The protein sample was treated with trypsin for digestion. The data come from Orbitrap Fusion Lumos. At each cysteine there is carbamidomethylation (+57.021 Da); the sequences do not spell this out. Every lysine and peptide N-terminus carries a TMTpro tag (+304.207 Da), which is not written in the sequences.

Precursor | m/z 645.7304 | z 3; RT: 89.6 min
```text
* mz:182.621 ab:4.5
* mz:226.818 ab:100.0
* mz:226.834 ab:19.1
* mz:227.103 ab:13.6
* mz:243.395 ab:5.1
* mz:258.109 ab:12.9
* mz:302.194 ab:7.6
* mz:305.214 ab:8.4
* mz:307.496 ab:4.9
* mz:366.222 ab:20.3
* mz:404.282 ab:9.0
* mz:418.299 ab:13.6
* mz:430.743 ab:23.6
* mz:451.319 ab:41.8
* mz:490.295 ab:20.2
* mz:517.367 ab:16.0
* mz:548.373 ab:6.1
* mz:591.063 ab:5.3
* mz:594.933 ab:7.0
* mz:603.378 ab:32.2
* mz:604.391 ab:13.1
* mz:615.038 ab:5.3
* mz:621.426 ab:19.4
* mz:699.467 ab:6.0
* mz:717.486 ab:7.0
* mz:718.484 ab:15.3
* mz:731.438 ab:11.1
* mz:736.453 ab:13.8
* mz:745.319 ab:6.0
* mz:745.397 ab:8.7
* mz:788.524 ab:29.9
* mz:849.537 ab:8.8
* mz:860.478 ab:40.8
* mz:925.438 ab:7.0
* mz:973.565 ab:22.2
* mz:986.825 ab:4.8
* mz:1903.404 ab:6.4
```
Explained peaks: 451.319 y1, 621.426 y3, 736.453 y4, 849.537 y5, 490.295 b2, 603.378 b3, 731.438 b4, 860.478 b5, 973.565 b6, 305.214 cleaved tag
Possible identities: {"NALQELIIDGIK": 0.99}
PTMs: only the fixed ones
Matched intensity: 37%
Bonds covered: 9 of 11
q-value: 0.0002
Stretches of unproven order: N1-A2, G10-I11